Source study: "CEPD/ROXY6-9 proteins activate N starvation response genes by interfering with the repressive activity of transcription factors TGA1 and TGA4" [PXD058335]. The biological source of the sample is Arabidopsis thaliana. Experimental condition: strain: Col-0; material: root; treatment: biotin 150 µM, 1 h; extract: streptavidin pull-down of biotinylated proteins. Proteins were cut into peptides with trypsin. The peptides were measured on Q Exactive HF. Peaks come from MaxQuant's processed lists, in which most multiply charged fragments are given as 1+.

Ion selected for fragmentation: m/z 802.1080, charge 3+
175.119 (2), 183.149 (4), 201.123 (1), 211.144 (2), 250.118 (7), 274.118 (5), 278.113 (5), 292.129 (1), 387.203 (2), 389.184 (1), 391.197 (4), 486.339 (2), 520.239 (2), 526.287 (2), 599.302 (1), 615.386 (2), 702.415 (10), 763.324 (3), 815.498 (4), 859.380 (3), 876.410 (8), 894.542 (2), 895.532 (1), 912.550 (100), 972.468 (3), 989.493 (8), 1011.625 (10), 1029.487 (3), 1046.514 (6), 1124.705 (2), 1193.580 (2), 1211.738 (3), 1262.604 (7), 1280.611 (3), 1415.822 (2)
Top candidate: NYLEDQLLGFSLVPLSEVIVR, probability 0.99
Precursor mass error: -1.2 ppm
Share of listed intensity explained: 98%
Bond coverage: 16 of 20
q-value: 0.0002
Neutral mass: 2403.302 Da
Order taken from the database: N1-Y2, D5-Q6, V18-V20
Marked peaks: 175.12 -> y1 | 486.34 -> y4 | 615.39 -> y5 | 702.42 -> y6 | 815.50 -> y7 | 912.55 -> y8 | 1011.63 -> y9 | 1124.71 -> y10 | 1211.74 -> y11 | 1415.82 -> y13 | 278.11 -> b2 | 391.20 -> b3 | 520.24 -> b4 | 763.32 -> b6 | 876.41 -> b7 | 989.49 -> b8 | 1046.51 -> b9 | 1193.58 -> b10 | 1280.61 -> b11 | 894.54 -> y8-18 | 895.53 -> y8-17 | 859.38 -> b7-17 | 972.47 -> b8-17 | 1029.49 -> b9-17 | 1262.60 -> b11-18 | 250.12 -> a2 | 183.15 -> int PL-28 | 201.12 -> int SL | 211.14 -> int PL | 274.12 -> int GFS-18 | 292.13 -> int GFS | 526.29 -> int PLSEV